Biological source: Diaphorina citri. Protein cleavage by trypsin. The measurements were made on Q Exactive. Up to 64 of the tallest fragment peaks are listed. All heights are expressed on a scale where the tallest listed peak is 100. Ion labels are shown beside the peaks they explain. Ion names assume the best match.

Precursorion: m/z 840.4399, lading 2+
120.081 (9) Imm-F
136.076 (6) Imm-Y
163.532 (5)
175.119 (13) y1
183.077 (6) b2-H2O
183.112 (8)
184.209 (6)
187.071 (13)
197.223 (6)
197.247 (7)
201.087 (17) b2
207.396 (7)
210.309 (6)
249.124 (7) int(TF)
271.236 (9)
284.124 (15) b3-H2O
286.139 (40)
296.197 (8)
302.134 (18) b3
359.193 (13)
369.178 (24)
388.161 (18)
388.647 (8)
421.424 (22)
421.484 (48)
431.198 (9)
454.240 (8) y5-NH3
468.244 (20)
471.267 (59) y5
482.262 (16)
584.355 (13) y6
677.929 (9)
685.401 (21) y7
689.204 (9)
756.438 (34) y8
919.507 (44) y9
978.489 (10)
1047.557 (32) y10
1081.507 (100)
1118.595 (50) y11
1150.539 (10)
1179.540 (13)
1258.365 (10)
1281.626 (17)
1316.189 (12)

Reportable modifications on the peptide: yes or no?
No modifications to list.

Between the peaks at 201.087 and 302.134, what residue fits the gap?
Taking the difference yields 101.047, in agreement with threonine (T), residue mass 101.048.

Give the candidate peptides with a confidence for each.
AETFLAQYATIPGAAR, 0.99